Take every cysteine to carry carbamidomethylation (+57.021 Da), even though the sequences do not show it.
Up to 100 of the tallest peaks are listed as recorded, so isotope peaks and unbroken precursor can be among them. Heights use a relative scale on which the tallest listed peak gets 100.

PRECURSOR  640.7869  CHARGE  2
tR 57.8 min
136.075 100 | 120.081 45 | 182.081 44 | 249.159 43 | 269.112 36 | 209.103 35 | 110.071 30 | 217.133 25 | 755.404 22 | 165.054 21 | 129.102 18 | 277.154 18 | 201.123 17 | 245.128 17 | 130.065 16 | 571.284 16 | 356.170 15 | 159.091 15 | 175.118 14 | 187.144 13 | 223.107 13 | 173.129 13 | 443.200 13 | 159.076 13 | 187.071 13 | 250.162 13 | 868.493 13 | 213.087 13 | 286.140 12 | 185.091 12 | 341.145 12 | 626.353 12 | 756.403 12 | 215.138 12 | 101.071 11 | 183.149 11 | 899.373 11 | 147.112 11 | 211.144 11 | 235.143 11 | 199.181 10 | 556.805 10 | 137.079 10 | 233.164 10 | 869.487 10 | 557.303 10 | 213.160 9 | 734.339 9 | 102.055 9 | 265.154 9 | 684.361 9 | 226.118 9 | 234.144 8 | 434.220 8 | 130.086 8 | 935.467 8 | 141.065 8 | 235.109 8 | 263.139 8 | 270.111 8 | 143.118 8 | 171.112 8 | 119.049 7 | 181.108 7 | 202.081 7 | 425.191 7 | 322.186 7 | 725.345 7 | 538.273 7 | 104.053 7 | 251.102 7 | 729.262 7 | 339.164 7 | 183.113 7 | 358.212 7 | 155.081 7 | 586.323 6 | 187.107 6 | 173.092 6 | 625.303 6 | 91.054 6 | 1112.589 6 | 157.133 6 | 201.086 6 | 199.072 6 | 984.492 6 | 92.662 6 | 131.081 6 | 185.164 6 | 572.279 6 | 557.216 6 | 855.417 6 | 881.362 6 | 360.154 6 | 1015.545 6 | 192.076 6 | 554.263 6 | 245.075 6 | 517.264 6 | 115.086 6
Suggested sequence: DPDQTDGLGLSY
Match probability: 0.85
Runners-up: none of these, 0.15
Modified residues: none
Elemental formula: C54H81N13O23
Error: +1.9 ppm
Cleavages seen: 6 of 11
Taxon: Homo sapiens
Neutral mass: 1279.559 Da
Cleavage: one end was not made by the enzyme
Marked peaks: 101.07 (immonium Q) | 136.08 (immonium Y) | 137.08 (immonium Y iso1) | 182.08 (y1) | 185.09 (a2) | 213.09 (b2) | 251.10 (y2-18) | 269.11 (y2) | 557.22 (b5) | 729.26 (b7) | 881.36 (b9-18) | 899.37 (b9)

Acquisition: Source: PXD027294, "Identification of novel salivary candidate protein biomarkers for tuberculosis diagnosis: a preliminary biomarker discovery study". Taxon: Homo sapiens. Recorded for this sample: material: saliva. Cleavage enzyme: trypsin. For these measurements the instrument was Q Exactive and fragmentation was done by HCD.